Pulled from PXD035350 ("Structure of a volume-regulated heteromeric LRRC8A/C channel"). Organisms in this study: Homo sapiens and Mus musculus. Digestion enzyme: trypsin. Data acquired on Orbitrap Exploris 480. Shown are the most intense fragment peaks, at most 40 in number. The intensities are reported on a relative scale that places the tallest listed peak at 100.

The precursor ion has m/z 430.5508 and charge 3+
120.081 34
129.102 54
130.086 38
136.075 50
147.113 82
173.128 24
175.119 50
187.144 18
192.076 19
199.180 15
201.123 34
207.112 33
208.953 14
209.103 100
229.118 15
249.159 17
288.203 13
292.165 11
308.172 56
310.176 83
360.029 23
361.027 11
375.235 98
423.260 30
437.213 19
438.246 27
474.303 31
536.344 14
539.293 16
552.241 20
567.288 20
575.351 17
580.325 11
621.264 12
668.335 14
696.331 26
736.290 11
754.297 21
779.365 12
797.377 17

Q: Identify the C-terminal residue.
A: That is lysine (K).

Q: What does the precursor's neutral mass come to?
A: 1288.631 Da, calculated as (m/z − 1.00728) × 3.

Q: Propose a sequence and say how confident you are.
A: AHVEDSDLIYK
Reliability: 99%
Runners-up: none

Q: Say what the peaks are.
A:
mz,ion
147.113,y1
310.176,y2
423.260,y3
536.344,y4
209.103,b2
308.172,b3
437.213,b4
552.241,b5
754.297,b7
129.102,y1-H2O
130.086,y1-NH3
292.165,y2-H2O
621.264,b6-H2O
736.290,b7-H2O
201.123,VE-CO internal
229.118,VE internal
136.075,Y immonium

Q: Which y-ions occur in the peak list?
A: y1, y2, y3 and y4.

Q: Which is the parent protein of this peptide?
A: Volume-regulated anion channel subunit LRRC8D (LRRC8D, Q7L1W4, Homo sapiens), residues 296 to 306 (shared; other genes: 1).

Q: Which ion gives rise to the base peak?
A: m/z 209.103 is b2: the first 2 residues (AH), charge 1+.

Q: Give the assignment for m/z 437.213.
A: At m/z 437.213: b4, corresponding to the first 4 residues (AHVE), charge 1+.